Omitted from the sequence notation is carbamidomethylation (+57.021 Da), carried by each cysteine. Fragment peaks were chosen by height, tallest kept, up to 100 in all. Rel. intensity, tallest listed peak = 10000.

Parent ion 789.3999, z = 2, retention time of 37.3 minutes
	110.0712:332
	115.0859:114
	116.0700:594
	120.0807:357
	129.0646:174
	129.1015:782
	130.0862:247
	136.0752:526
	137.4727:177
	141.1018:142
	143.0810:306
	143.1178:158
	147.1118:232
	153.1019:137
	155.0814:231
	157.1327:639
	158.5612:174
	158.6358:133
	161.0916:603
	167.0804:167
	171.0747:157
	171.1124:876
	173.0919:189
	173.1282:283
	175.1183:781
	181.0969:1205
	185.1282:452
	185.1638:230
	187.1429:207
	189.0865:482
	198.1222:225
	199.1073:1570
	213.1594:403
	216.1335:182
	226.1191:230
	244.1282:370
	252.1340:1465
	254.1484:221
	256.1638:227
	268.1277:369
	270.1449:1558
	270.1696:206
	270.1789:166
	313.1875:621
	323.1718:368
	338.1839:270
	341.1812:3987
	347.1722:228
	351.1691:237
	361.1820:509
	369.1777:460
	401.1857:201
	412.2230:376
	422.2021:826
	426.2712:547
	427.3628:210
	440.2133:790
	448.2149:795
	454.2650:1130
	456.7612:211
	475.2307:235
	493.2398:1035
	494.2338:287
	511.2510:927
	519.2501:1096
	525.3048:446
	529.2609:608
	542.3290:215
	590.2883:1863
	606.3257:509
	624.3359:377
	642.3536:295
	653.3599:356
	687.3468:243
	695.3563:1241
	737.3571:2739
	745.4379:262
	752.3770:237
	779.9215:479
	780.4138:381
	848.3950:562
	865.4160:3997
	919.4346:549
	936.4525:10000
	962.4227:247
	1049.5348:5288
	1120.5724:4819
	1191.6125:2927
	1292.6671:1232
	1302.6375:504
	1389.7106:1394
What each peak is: 175.1183 -> y_1, 361.1820 -> y_3, 448.2149 -> y_4, 519.2501 -> y_5, 590.2883 -> y_6, 737.3571 -> y_7, 865.4160 -> y_8, 936.4525 -> y_9, 1049.5348 -> y_10, 1120.5724 -> y_11, 1191.6125 -> y_12, 1292.6671 -> y_13, 1389.7106 -> y_14, 695.3563 -> y_14++, 189.0865 -> b_2, 529.2609 -> b_6, 848.3950 -> y_8-NH3, 171.0747 -> b_2-H2O, 268.1277 -> b_3-H2O, 369.1777 -> b_4-H2O, 440.2133 -> b_5-H2O, 511.2510 -> b_6-H2O, 624.3359 -> b_7-H2O, 161.0916 -> a_2, 115.0859 -> internal AA-CO, 143.0810 -> internal AA, 155.0814 -> internal TA-H2O, 157.1327 -> internal AI-CO, 171.1124 -> internal TP-CO, 173.0919 -> internal TA, 181.0969 -> internal TP-H2O, 185.1282 -> internal AI, 199.1073 -> internal TP, 226.1191 -> internal TAA-H2O, 244.1282 -> internal TAA, 252.1340 -> internal PTA-H2O, 256.1638 -> internal AAI, 270.1449 -> internal PTA, 313.1875 -> internal IAQ, 341.1812 -> internal PTAA, 347.1722 -> internal AQF, 454.2650 -> internal PTAAI, 525.3048 -> internal PTAAIA, 120.0807 -> imm(F)
Possible identities:
- STPTAAIAQFAASGER 0.99
Modifications: none
Chemical formula: C67H108N20O24
Calculated monoisotopic mass: 1576.7845 Da
Observed mass: 1576.785 Da
Residues whose order the peaks leave open: S1-T2, G14-E15

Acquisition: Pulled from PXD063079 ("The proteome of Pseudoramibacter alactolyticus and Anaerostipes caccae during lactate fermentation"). The study's record names Anaerostipes caccae and Pseudoramibacter alactolyticus. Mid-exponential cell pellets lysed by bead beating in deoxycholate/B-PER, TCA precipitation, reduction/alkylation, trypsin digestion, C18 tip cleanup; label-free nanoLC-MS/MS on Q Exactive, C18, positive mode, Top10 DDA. Sample details: material: cells; time: mid-exponential phase. Protease used: trypsin. How were the spectra acquired? On Q Exactive, using HCD.